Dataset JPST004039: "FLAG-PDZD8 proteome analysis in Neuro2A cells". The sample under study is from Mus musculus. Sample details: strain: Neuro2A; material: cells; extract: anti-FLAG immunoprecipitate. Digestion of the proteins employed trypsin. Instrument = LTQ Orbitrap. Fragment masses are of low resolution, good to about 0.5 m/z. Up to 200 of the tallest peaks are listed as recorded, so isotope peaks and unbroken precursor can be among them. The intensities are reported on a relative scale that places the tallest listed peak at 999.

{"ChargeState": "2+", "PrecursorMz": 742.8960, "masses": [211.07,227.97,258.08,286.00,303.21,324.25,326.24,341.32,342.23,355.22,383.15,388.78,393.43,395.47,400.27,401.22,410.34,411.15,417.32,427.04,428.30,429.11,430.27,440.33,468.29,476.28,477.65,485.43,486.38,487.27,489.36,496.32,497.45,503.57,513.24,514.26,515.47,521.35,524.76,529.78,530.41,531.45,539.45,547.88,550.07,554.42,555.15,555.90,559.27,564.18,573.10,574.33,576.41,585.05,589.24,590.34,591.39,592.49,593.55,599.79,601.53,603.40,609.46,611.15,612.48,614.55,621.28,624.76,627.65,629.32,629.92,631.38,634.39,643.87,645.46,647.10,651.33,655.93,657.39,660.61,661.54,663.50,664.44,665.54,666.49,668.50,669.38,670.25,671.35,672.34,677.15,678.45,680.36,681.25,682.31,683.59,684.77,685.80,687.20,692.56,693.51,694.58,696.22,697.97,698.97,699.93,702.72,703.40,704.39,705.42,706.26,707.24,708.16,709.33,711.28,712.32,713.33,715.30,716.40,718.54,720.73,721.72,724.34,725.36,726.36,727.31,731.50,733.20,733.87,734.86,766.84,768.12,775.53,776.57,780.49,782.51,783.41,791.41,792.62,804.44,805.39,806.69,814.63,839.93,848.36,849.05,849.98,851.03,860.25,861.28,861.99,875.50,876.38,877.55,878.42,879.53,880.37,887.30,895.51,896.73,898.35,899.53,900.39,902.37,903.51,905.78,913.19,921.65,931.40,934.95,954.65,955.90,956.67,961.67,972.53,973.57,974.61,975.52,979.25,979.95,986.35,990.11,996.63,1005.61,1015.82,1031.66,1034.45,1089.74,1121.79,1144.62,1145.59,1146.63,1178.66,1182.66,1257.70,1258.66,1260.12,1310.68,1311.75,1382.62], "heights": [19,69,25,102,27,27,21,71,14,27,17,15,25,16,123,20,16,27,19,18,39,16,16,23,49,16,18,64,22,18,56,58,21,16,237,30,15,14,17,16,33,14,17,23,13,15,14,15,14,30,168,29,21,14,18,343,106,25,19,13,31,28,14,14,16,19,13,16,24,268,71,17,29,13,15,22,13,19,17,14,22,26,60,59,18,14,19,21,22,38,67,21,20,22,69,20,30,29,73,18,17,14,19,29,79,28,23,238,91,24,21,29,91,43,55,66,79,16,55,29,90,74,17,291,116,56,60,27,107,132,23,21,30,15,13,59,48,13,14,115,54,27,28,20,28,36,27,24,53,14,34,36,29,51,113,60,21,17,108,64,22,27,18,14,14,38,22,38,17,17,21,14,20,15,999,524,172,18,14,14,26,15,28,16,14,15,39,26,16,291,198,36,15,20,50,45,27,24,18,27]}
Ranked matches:
1. LNID(cam)PATITWQR 90%
Modifications: carbamidomethylation on D4
Formula: C66H105N19O20
Calculated mass: 1483.7783 Da
Matched intensity: 48%
Bonds covered: 10 of 11
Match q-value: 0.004
Source protein: Monofunctional C1-tetrahydrofolate synthase, mitochondrial (Mthfd1l, Q3V3R1)
Residues: 563-574
Species: Mus musculus
Neutral mass: 1483.777 Da
Order not fixed by the main ion series: L1-N2
Peak labels: y2 (303.21), b3-NH3 (324.25), b3 (341.32), y3 (489.36), b4-NH3 (496.32), b4-NH3 iso1 (497.45), b4 (513.24), b4 iso1 (514.26), y9 2+ (573.10), y4 (590.34), y4 iso1 (591.39), y10 2+ (629.32), b6-NH3 (664.44), y5 (703.40), y5 iso1 (704.39), precursor-H2O 2+ (733.87), precursor-NH3 2+ (734.86), b7 (782.51), y6 (804.44), y6 iso1 (805.39), y7 (875.50), b8-H2O (877.55), b8-NH3 (878.42), b8-NH3 iso1 (879.53), b8 (895.51), y8 (972.53), y8 iso1 (973.57), b9 (996.63), y9 (1144.62), y9 iso1 (1145.59), y10 (1257.70), y10 iso1 (1258.66), b11 (1310.68), b11 iso1 (1311.75)